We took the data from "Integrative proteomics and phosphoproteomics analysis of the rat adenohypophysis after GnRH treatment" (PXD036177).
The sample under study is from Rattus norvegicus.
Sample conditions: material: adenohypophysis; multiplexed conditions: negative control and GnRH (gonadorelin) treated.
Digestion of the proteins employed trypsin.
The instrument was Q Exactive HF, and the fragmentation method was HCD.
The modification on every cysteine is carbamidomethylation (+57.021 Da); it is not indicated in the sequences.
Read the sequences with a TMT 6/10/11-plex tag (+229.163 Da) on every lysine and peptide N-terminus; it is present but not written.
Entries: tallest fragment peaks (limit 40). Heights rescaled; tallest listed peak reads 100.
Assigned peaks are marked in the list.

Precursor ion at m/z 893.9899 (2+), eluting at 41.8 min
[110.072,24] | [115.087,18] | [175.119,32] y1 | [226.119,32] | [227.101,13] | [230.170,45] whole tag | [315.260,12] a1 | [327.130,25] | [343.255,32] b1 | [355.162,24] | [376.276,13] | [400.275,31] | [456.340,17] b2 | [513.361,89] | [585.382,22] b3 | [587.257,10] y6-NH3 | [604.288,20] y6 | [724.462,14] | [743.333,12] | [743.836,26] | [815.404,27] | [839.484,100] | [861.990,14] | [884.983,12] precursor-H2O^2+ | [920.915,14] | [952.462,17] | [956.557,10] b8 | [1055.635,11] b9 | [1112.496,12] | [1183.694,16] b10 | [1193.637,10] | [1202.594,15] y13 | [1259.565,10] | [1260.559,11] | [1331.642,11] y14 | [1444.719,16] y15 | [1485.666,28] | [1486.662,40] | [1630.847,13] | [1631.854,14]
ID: LLESGGGLVQPGGSMR
Probability correct: 0.90
Other possibilities: none found
PTMs: only the fixed ones; Elemental formula: C73[13C]4H132N21[15N]O24S; Calculated monoisotopic mass: 1785.9610 Da; Explained intensity: 31%; Bond coverage: 7 of 15; Neutral mass: 1785.965 Da; Stretches of unproven order: S4-L8, P11-M15